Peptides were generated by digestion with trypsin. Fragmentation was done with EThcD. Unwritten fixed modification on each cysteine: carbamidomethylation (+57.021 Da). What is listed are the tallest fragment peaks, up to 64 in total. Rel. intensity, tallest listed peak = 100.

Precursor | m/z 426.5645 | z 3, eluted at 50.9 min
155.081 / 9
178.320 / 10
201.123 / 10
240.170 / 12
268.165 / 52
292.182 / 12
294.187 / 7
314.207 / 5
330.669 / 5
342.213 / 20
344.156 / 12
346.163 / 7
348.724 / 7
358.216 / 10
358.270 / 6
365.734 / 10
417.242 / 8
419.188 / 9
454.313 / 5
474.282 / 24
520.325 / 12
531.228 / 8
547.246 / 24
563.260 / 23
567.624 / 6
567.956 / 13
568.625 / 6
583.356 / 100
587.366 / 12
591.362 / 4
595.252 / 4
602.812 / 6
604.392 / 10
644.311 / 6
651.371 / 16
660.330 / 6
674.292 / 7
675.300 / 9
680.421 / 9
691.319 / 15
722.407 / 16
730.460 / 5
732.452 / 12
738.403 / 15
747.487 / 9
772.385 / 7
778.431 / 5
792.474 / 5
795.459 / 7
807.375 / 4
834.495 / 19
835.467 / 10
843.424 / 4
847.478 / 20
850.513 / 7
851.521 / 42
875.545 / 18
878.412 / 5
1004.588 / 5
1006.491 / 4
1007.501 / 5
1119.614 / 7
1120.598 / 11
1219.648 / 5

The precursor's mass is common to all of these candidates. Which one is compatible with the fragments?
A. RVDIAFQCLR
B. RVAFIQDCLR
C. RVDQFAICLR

B: RVAFIQDCLR. b, y, c and z ions matched in the spectrum: 4 for A, 15 for B and 4 for C.

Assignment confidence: 99%
Peak labels: 474.282: b4, 547.246: z4, 563.260: y4, 847.478: c7, 691.319: y5, 587.366: b5, 732.452: c6, 1120.598: c9, 604.392: c5, 358.216: b6++, 675.300: z5, 294.187: b5++, 346.163: y5++, 674.292: y5-NH3, 1007.501: c8, 1006.491: z8